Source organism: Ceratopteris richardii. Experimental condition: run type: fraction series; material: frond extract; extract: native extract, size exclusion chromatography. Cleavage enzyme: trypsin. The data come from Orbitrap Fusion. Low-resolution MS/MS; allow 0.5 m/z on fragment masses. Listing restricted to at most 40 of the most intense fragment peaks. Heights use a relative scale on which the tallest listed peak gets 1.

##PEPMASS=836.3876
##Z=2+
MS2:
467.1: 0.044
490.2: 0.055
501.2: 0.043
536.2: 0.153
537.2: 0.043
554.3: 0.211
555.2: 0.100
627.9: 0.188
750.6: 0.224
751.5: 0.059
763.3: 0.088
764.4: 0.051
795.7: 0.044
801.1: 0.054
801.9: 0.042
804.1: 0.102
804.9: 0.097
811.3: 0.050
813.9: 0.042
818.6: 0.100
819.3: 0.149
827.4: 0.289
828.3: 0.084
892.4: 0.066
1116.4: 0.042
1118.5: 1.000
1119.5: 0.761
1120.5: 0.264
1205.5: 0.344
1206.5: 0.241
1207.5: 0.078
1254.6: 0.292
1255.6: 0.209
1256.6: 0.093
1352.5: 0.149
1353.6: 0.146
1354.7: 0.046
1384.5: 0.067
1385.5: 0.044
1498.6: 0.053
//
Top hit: ATM(ox)FSPEEDFNVIR, firm, 99%
Modified residues: oxidation on M3 | Chemical formula: C73H110N18O25S | Theoretical neutral mass: 1670.7610 Da | Bonds covered: 8 of 13 | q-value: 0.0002 | Species: Ceratopteris richardii
Peak annotations:
1118.5  y9
1119.5  y9 isotope
1205.5  y10
827.4  p-H2O++
1206.5  y10 isotope
750.6  y12++
554.3  b5
536.2  b5-H2O
1352.5  y11
1353.6  y11 isotope
555.2  b5 isotope
763.3  y6
1384.5  b12
892.4  y7
764.4  y6 isotope
1385.5  b12 isotope
467.1  b4
537.2  b5-H2O isotope
501.2  y4